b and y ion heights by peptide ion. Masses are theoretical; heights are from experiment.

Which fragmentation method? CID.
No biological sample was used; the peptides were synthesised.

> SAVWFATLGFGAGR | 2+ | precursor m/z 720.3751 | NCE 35
```
1265.631;50 (b13)
1208.610;110 (b12)
1182.605;80 (y11)
1137.573;100 (b11)
1080.551;160 (b10)
996.526;270 (y10)
933.483;170 (b9)
876.461;300 (b8)
849.458;320 (y9)
778.421;270 (y8)
763.377;90 (b7)
677.373;230 (y7)
676.859;60 (y13^2)
662.330;190 (b6)
641.341;100 (y12^2)
591.293;260 (b5)
564.289;999 (y6)
507.267;360 (y5)
498.767;20 (y10^2)
444.224;90 (b4)
389.714;20 (y8^2)
360.199;230 (y4)
339.190;10 (y7^2)
303.178;90 (y3)
258.145;20 (b3)
232.140;60 (y2)
```

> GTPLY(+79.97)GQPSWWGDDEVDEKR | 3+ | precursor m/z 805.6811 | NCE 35
```
1128.984;999 (y18^2)
1080.457;600 (y17^2)
1062.470;400 (y9)
1023.915;800 (y16^2)
902.400;999 (y15^2)
797.323;800 (b7)
775.394;400 (y6)
761.334;400 (y12^2)
717.818;200 (y11^2)
624.778;200 (y10^2)
445.714;200 (y7^2)
432.257;200 (y3)
```

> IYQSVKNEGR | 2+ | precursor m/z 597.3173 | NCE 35
```
1019.516;60 (b9)
962.494;300 (b8)
917.480;490 (y8)
833.452;40 (b7)
789.421;939 (y7)
719.409;50 (b6)
702.389;360 (y6)
603.321;420 (y5)
591.314;160 (b5)
540.775;999 (y9^2)
510.261;60 (b9^2)
492.245;120 (b4)
481.751;30 (b8^2)
475.226;490 (y4)
459.244;649 (y8^2)
417.229;90 (b7^2)
405.213;160 (b3)
395.214;30 (y7^2)
361.183;120 (y3)
302.164;20 (y5^2)
277.155;160 (b2)
232.140;360 (y2)
```

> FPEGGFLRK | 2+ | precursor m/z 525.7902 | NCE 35
```
904.468;30 (b8)
903.505;30 (y8)
806.452;220 (y7)
677.409;250 (y6)
635.282;10 (b6)
620.388;50 (y5)
563.366;30 (y4)
488.214;10 (b5)
452.737;999 (b8^2)
431.193;20 (b4)
416.298;30 (y3)
403.730;110 (y7^2)
374.171;90 (b3)
339.208;10 (y6^2)
303.214;20 (y2)
245.128;90 (b2)
```

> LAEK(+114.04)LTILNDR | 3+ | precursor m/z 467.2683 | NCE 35
```
883.525;120 (b7)
770.441;190 (b6)
731.405;80 (y6)
669.393;180 (b5)
643.857;120 (y10^2)
630.357;330 (y5)
613.343;10 (b10^2)
608.338;370 (y9^2)
556.309;60 (b4)
555.830;20 (b9^2)
543.817;60 (y8^2)
517.273;999 (y4)
498.808;280 (b8^2)
442.266;470 (b7^2)
422.748;60 (y7^2)
404.189;709 (y3)
385.724;250 (b6^2)
366.206;120 (y6^2)
335.200;50 (b5^2)
315.682;170 (y5^2)
314.171;50 (b3)
290.146;40 (y2)
259.140;110 (y4^2)
185.128;130 (b2)
175.119;20 (y1)
```

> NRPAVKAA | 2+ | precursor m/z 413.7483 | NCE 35
```
666.405;314 (b6)
556.345;90 (y6)
538.310;595 (b5)
388.255;45 (y4)
369.224;999 (b7^2)
368.204;45 (b3)
356.727;34 (y7^2)
333.706;168 (b6^2)
289.187;101 (y3)
278.676;22 (y6^2)
271.151;135 (b2)
220.124;11 (b4^2)
161.092;135 (y2)
```

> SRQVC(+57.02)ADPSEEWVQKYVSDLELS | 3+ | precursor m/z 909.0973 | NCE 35
```
1280.673;10 (y11)
1259.532;20 (b11)
1254.079;999 (b21^2)
1189.558;250 (b20^2)
1181.605;20 (y10)
1177.547;20 (y20^2)
1133.016;340 (b19^2)
1128.012;10 (y19^2)
1075.502;160 (b18^2)
1053.546;40 (y9)
1031.986;789 (b17^2)
1001.447;20 (b9)
982.452;140 (b16^2)
954.965;30 (y16^2)
925.451;10 (y8)
900.920;20 (b15^2)
862.923;50 (y14^2)
836.873;829 (b14^2)
817.362;90 (b7)
798.401;20 (y13^2)
772.844;140 (b13^2)
723.309;50 (b12^2)
663.320;70 (y6)
631.298;10 (b5)
630.270;20 (b11^2)
576.288;20 (y5)
471.267;20 (b4)
```

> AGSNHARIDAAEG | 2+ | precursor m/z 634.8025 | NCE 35
```
1064.523;40 (b11)
993.486;50 (b10)
939.464;50 (y9)
922.449;110 (b9)
807.422;70 (b8)
802.405;50 (y8)
731.368;40 (y7)
694.338;90 (b7)
599.284;10 (y12^2)
597.286;999 (b12^2)
575.267;90 (y6)
570.773;50 (y11^2)
532.765;609 (b11^2)
497.247;360 (b10^2)
467.200;30 (b5)
461.728;160 (b9^2)
401.706;30 (y8^2)
347.156;10 (y4)
276.119;20 (y3)
269.622;20 (b6^2)
```

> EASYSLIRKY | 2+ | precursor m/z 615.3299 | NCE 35
```
1048.579;80 (b9)
1029.573;213 (y8)
942.541;200 (y7)
920.484;186 (b8)
779.477;799 (y6)
764.383;27 (b7)
692.445;373 (y5)
651.298;27 (b6)
579.361;506 (y4)
550.809;453 (y9^2)
538.214;27 (b5)
524.793;639 (b9^2)
515.290;999 (y8^2)
471.774;253 (y7^2)
466.277;466 (y3)
451.182;53 (b4)
390.242;53 (y6^2)
346.726;13 (y5^2)
310.176;133 (y2)
288.119;53 (b3)
201.087;40 (b2)
182.081;40 (y1)
```

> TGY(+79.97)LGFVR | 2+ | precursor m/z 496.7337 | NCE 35
```
891.412;160 (y7)
834.391;599 (y6)
818.348;140 (b7)
719.280;70 (b6)
591.361;979 (y5)
572.212;100 (b5)
515.190;310 (b4)
478.277;999 (y4)
446.210;290 (y7^2)
421.256;280 (y3)
402.106;889 (b3)
274.187;230 (y2)
175.119;150 (y1)
159.076;70 (b2)
```

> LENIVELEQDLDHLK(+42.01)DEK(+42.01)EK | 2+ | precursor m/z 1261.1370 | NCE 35
```
1952.945;200 (y15)
1946.971;500 (b16)
1831.944;529 (b15)
1823.902;330 (y14)
1710.818;509 (y13)
1661.838;250 (b14)
1581.776;180 (y12)
1548.754;330 (b13)
1453.717;460 (y11)
1411.695;150 (b12)
1338.690;609 (y10)
1296.668;80 (b11)
1225.606;599 (y9)
1204.595;60 (y19^2)
1188.084;140 (b19^2)
1183.584;150 (b10)
1140.074;390 (y18^2)
1123.563;90 (b18^2)
1110.579;999 (y8)
1083.052;140 (y17^2)
1068.557;80 (b9)
1038.510;20 (b17^2)
1026.510;370 (y16^2)
976.976;210 (y15^2)
973.520;480 (y7)
940.499;170 (b8)
912.455;100 (y14^2)
860.436;529 (y6)
811.456;170 (b7)
727.362;20 (y11^2)
698.372;130 (b6)
690.330;400 (y5)
575.304;420 (y4)
569.329;80 (b5)
470.261;80 (b4)
446.261;150 (y3)
357.177;30 (b3)
```

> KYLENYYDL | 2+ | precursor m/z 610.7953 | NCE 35
```
1089.489;869 (b8)
974.462;999 (b7)
929.425;40 (y7)
816.341;140 (y6)
811.398;549 (b6)
687.298;160 (y5)
648.335;160 (b5)
573.255;190 (y4)
545.248;759 (b8^2)
534.292;270 (b4)
487.735;60 (b7^2)
410.192;270 (y3)
406.203;40 (b6^2)
405.250;180 (b3)
292.166;40 (b2)
247.129;480 (y2)
```

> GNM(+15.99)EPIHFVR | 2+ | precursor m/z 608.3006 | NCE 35
```
1044.530;33 (y8)
1041.482;262 (b9)
942.414;98 (b8)
897.494;311 (y7)
795.345;197 (b7)
768.452;999 (y6)
671.399;33 (y5)
658.286;82 (b6)
579.790;98 (y9^2)
558.315;426 (y4)
522.768;442 (y8^2)
449.251;16 (y7^2)
448.150;98 (b4)
421.256;328 (y3)
384.729;33 (y6^2)
319.107;82 (b3)
274.187;82 (y2)
175.119;33 (y1)
```